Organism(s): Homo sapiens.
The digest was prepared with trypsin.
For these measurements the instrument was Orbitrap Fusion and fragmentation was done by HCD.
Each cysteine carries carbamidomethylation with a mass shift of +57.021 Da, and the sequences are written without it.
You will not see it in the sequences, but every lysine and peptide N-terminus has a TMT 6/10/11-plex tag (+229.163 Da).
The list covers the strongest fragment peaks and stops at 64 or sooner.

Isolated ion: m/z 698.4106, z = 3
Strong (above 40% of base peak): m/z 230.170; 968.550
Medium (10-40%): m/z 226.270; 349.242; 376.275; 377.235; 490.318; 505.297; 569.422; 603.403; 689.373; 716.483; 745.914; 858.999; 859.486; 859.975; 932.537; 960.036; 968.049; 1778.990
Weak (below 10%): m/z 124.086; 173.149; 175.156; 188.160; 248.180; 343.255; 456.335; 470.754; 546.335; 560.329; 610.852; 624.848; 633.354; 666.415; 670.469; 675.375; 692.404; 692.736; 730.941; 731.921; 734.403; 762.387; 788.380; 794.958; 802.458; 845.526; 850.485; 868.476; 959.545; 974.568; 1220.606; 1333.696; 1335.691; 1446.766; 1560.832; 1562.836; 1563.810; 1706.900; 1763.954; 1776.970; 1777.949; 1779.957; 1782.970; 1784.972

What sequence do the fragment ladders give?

Precursor neutral mass is 2092.210 Da (m/z 698.4106, charge state 3+).

Take water plus a proton (19.018) as the start and read the y series from the C-terminus:
y1 376.275: +357.257 = K(+229.16)
y2 490.318: +114.043 = N
y3 603.403: +113.085 = L/I
y4 716.483: +113.080 = L/I
y5 845.526: +129.043 = E
y6 974.568: +129.042 = E
Last y ion to whole peptide (MH+): 1118.65 = a gap, not read here

b ions read from the N-terminal end; the starting point is a proton (1.007):
b1 377.235: +376.228 = F with the terminal +229.16
b2 505.297: +128.062 = Q
b3 633.354: +128.057 = Q
b4 762.387: +129.033 = E

Between the cleavages of b 762.387 and y 974.568, by the precursor mass: 357.27 = K(+229.16)

Record: peptide FQQEKEELINK, matched; mass 2092.214 Da, calculated. The masses do not tell L from I, so that choice is not read from the ladders.

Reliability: very strong
Matched peaks: tag ion (230.170), a1+ (349.242), y1+ (376.275), b1+ (377.235), y2+ (490.318), b2+ (505.297), b5++ (560.329), y3+ (603.403), b6++ (624.848), b3+ (633.354), y7++ (666.415), b7++ (689.373), precursor-H2O+++ (692.404), precursor-NH3+++ (692.736), y4+ (716.483), y8++ (730.941), a4+ (734.403), b8++ (745.914), b4+ (762.387), y9++ (794.958), b9++ (802.458), y5+ (845.526), y10++ (858.999), b10++ (859.486), y6+ (974.568)